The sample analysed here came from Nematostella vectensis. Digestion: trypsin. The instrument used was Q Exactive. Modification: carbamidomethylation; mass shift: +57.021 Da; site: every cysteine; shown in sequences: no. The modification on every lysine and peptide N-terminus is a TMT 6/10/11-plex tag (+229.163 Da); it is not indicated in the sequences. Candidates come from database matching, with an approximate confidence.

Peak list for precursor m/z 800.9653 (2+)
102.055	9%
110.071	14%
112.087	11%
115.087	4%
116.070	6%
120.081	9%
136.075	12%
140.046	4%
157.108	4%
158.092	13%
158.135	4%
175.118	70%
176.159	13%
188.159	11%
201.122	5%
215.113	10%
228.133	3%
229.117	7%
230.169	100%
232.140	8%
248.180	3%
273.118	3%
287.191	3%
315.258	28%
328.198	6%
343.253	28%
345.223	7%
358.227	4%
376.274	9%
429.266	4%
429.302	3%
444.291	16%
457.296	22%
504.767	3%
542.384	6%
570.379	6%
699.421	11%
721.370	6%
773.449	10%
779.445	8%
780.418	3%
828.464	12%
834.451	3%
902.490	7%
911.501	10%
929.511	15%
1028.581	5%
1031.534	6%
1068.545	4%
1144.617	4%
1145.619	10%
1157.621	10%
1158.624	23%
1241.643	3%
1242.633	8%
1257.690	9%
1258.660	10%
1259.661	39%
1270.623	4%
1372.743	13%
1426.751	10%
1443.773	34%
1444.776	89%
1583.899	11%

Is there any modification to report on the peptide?
No reportable modification.

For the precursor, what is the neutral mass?
1599.916 Da [(m/z − 1.00728) × 2].

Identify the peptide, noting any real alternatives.
INLEETVEVLGR
Conf.: 90%

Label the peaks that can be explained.
imm E 102.055 | imm R-NH3 112.087 | y1-H2O 157.108 | y1-NH3 158.092 | y1 175.118 | y2-NH3 215.113 | intact tag 230.169 | y2 232.140 | a1 315.258 | y3-NH3 328.198 | b1 343.253 | y3 345.223 | a2 429.302 | y4 444.291 | b2 457.296 | a3 542.384 | b3 570.379 | b4 699.421 | y7 773.449 | b5 828.464 | y8 902.490 | b6-H2O 911.501 | b6 929.511 | b7 1028.581 | y9 1031.534 | y10 1144.617 | b8 1157.621 | y11-NH3 1241.643 | y11 1258.660